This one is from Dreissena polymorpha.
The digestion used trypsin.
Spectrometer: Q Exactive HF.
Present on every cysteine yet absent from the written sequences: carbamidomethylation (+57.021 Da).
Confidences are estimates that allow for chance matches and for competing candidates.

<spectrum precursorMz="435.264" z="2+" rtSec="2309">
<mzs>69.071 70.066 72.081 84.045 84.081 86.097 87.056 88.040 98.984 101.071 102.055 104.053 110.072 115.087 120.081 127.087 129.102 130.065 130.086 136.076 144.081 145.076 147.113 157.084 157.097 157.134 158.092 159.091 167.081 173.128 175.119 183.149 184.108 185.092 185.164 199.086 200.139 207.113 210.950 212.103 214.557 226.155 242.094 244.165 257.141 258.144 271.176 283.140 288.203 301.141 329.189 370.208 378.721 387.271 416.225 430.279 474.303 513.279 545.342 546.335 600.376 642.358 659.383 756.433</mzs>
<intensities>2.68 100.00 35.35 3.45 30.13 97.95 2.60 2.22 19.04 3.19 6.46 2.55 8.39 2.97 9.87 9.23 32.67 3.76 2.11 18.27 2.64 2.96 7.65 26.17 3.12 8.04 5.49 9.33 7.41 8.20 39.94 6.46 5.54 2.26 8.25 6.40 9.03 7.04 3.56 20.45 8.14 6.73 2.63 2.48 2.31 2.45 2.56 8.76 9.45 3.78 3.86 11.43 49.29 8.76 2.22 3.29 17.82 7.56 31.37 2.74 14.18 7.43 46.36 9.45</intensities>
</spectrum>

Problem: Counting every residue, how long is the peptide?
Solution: Residues: 8.

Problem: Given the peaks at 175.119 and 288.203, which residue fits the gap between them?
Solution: Gap 113.084: leucine or isoleucine (L/I), residue mass 113.084.

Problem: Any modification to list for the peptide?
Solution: No modifications to list.

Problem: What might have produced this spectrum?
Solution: IPNASVLR [firm]

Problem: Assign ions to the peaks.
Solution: 70.066: immonium P, 72.081: immonium V, 86.097: immonium L/I, 87.056: immonium N, 158.092: y1-NH3, 175.119: y1, 183.149: a2, 184.108: PN-CO internal, 212.103: PN internal, 258.144: ASV internal, 271.176: y2-NH3, 283.140: PNA internal, 288.203: y2, 370.208: y7-NH3^2, 378.721: y7^2, 387.271: y3, 474.303: y4, 545.342: y5, 642.358: y6-NH3, 659.383: y6, 756.433: y7

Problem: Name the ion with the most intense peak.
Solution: What appears at m/z 70.066 is immonium P, namely the immonium ion of proline.